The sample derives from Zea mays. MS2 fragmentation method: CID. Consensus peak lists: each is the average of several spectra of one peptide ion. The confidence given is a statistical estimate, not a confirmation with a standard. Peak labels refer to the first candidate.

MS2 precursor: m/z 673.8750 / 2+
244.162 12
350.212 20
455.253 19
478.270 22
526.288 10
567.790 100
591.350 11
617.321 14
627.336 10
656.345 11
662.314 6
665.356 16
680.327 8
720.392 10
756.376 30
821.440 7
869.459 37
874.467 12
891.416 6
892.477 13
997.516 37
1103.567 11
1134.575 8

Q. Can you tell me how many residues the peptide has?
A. Its length is 12 residues.

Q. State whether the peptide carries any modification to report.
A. No, nothing to report.

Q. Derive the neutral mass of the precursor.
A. Taking the proton mass 1.00728 off the m/z and then multiplying by 2 gives 1345.735 Da.

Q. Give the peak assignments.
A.
  244.162 y2
  455.253 y4
  526.288 y5
  627.336 y6
  756.376 y7
  869.459 y8
  997.516 y9
  1134.575 y10
  567.790 y10 2+
  617.321 y11 2+
  350.212 b3
  478.270 b4
  591.350 b5
  720.392 b6
  821.440 b7
  892.477 b8
  1103.567 b10
  874.467 b8-H2O
  665.356 p-NH3 2+

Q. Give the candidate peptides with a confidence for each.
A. LVHQIETAPNPK
Est. probability: 0.99

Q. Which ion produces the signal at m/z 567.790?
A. Ion: y10 2+. m/z: 567.790. Corresponds to the last 10 residues (HQIETAPNPK), charge 2+.